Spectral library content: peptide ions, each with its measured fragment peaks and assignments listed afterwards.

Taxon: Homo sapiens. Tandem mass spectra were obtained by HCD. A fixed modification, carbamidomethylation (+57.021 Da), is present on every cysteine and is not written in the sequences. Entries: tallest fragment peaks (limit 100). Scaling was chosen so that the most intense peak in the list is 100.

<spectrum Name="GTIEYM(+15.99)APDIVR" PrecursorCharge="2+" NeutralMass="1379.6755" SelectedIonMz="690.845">
<Mz>127.087 129.102 131.081 136.076 141.066 157.109 159.077 169.134 173.094 175.119 187.144 213.265 215.140 226.155 227.761 230.082 243.134 254.150 270.110 272.162 274.189 288.118 292.164 301.151 311.106 321.236 326.173 339.176 345.294 355.199 372.190 373.208 382.144 383.190 387.272 401.206 406.198 415.163 422.140 433.170 440.150 441.227 493.178 502.297 506.772 518.263 519.247 536.274 546.254 553.224 555.630 562.201 599.353 629.295 633.235 647.303 648.323 651.246 665.297 670.389 673.340 693.289 711.306 718.347 727.400 753.429 764.331 782.341 817.426 916.487 980.489 1045.535 1091.518 1109.538 1111.507 1186.659 1417.231</Mz>
<rel_int>1 2 2 5 1 1 3 1 1 17 2 1 9 11 1 5 21 41 3 6 14 1 1 2 5 1 1 1 1 2 1 7 2 14 17 11 3 6 24 5 2 1 5 5 1 2 2 2 11 1 1 5 100 2 3 3 2 2 3 79 2 10 2 5 1 13 8 3 55 15 60 3 3 30 2 2 2</rel_int>
<ann>"" "" "a2" "immonium Y" "b2-H2O" "y1-H2O" "b2" "" "" "y1" "TI-CO internal" "" "TI internal" "" "" "" "IE internal" "b3-H2O" "" "b3" "y2" "" "" "" "YM(+15.99) internal" "" "PDI internal" "" "" "" "" "a4" "YM(+15.99)A internal" "b4-H2O" "y3" "b4" "IEY internal" "" "EYM(+15.99)-H2O internal" "" "EYM(+15.99) internal" "" "" "y4" "" "" "" "" "b5-H2O" "" "" "" "y5" "" "" "b6-CH4SO" "" "" "" "y6" "" "b6-H2O" "b6" "b7-CH4SO" "" "y7-CH4SO" "b7-H2O" "b7" "y7" "y8-CH4SO" "y8" "y9-CH4SO" "y9-H2O" "y9" "" "" ""</ann>
</spectrum>
Posterior probability: 99%

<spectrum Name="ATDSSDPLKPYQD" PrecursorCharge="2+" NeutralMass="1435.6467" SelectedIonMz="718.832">
<Mz>126.440 127.087 129.103 129.177 134.046 136.076 145.097 147.113 155.081 165.749 173.092 175.071 183.150 203.067 203.083 211.144 213.085 217.081 227.065 233.129 244.094 245.076 248.161 254.075 261.123 262.104 270.109 272.087 286.105 288.119 290.098 292.128 294.951 304.113 305.485 326.170 330.129 339.203 339.240 357.141 361.185 375.152 387.115 389.179 395.991 397.045 405.126 420.210 425.168 426.159 430.732 444.177 454.264 462.185 471.254 500.243 505.195 506.182 522.221 541.186 559.198 577.211 599.354 633.300 645.274 650.318 653.784 702.380 727.411 769.336 787.346 843.426 860.453 975.484 1062.512 1149.544 1176.560 1264.577</Mz>
<rel_int>2 2 34 2 3 6 17 3 15 2 24 4 3 19 2 12 2 4 4 11 26 25 4 3 16 30 22 6 4 6 4 4 12 4 2 5 4 3 50 7 3 19 13 23 3 3 5 4 4 5 5 6 6 3 3 4 12 3 100 6 22 17 7 3 4 28 5 4 14 4 15 6 91 15 15 13 10 14</rel_int>
<ann>"" "" "" "" "y1" "immonium Y" "a2" "" "b2-H2O" "" "b2" "SS internal" "PL-CO internal" "DS internal" "" "PL internal" "DP internal" "TD internal" "" "PY-CO internal" "y2-H2O" "y2-NH3" "" "" "PY internal" "y2" "b3-H2O" "DSS-H2O internal" "TDS-H2O internal" "b3" "DSS internal" "YQ internal" "" "TDS internal" "" "DPL internal" "" "" "PLK internal" "b4-H2O" "" "b4" "" "" "" "" "DSSD internal" "" "y3" "" "y7(2+)" "b5-H2O" "DPLK internal" "b5" "" "" "y4-NH3" "" "y4" "" "b6-H2O" "b6" "PLKPY internal" "" "" "y5" "" "" "PLKPYQ internal" "b8-H2O" "b8" "y7-NH3" "y7" "y8" "y9" "y10" "" "y11"</ann>
</spectrum>
Posterior probability: 99%

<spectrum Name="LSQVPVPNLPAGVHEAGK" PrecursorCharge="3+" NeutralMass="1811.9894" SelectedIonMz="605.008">
<Mz>110.072 120.081 129.066 129.103 136.076 147.113 155.118 169.121 169.134 169.148 172.072 173.129 175.120 182.129 183.113 185.166 197.129 200.141 201.124 212.104 213.160 213.993 215.139 216.099 223.108 228.135 242.150 251.103 254.114 255.020 267.110 271.141 273.031 274.015 275.172 280.166 284.010 288.204 297.194 311.172 315.167 325.153 325.188 329.183 350.984 351.064 361.151 379.164 389.251 400.256 404.216 408.225 410.241 428.253 433.232 455.966 462.248 470.288 471.990 489.773 492.246 496.992 518.298 521.311 541.275 551.332 586.810 587.313 591.295 592.308 595.322 617.364 621.801 624.373 662.324 693.385 693.884 697.364 716.433 738.385 742.917 743.420 768.403 770.406 786.416 792.402 829.520 835.466 847.448 865.456 939.474 957.573 970.527 978.546 1044.599 1066.775 1092.591 1093.579 1172.608 1189.637</Mz>
<rel_int>3 6 3 10 23 3 3 2 29 2 2 7 10 2 9 2 21 14 8 55 2 2 2 24 8 7 2 3 2 5 2 5 2 3 5 3 7 2 8 30 11 3 45 40 9 2 9 9 7 16 2 5 3 22 21 3 2 7 2 3 4 6 13 8 13 7 7 9 4 2 97 35 2 2 5 11 14 13 33 2 8 10 9 5 2 3 21 5 5 100 10 6 3 10 5 2 2 2 2 35</rel_int>
<ann>"immonium H" "" "AG internal" "y1-H2O" "" "y1" "" "" "VP-CO internal" "" "" "a2" "" "" "b2-H2O" "" "VP internal" "QV-CO internal" "b2" "PN internal" "" "" "" "SQ internal" "" "QV internal" "" "" "" "" "HE internal" "y5(2+)" "" "" "y3" "" "" "" "" "b3-H2O" "SQV internal" "" "QVP internal" "b3" "" "" "" "" "" "a4" "y4" "PVPN internal" "b4-H2O" "b4" "y9(2+)" "" "PAGVH internal" "" "" "y10(2+)" "" "" "" "PVPNL internal" "y5" "" "y12-NH3(2+)" "y12-NH3(2+) iso1" "PAGVHE internal" "" "y12(2+)" "" "" "b6" "" "y14(2+)" "y14(2+) iso1" "y7" "" "" "y15(2+)" "y15(2+) iso1" "y8" "" "" "" "" "b8" "y9-H2O" "y9" "" "" "" "y10" "" "" "y11" "" "y12-NH3" "y12"</ann>
</spectrum>
Posterior probability: 99%